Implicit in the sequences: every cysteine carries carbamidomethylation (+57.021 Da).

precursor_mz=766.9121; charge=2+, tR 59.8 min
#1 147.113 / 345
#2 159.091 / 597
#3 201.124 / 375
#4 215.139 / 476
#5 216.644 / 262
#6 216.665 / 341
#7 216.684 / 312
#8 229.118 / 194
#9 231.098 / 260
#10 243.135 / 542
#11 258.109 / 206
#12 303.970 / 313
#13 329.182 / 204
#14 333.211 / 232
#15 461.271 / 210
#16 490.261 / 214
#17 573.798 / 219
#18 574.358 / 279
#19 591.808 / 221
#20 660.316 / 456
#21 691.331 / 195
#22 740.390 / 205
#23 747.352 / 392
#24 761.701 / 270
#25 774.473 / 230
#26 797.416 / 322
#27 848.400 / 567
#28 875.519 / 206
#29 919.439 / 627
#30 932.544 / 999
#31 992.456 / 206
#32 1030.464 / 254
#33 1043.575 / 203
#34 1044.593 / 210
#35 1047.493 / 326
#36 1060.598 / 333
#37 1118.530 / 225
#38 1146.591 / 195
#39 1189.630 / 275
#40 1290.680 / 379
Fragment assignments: 932.544: y9, 243.135: b2, 215.139: a2, 1290.680: y12, 147.113: y1, 1060.598: y10, 574.358: y5, 1189.630: y11, 333.211: y3, 774.473: y7, 461.271: y4, 875.519: y8, 329.182: int. LQS, 1043.575: y10-NH3
Candidate sequences:
- IETEQGTSILQSVK: 0.99
PTMs: none | Precursor mass error: +0.2 ppm | Backbone bonds with an ion: 10 of 13 | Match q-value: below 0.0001 | Protein: Family with sequence similarity 185 member A (FAM185A, G3MX48) | Residues: 167-180 | Organism: Bos taurus

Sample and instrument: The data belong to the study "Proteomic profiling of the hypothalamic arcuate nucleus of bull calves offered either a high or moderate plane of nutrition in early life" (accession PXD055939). Sample from Bos taurus. Protease: trypsin. Instrument: Q Exactive HF; fragmentation: HCD.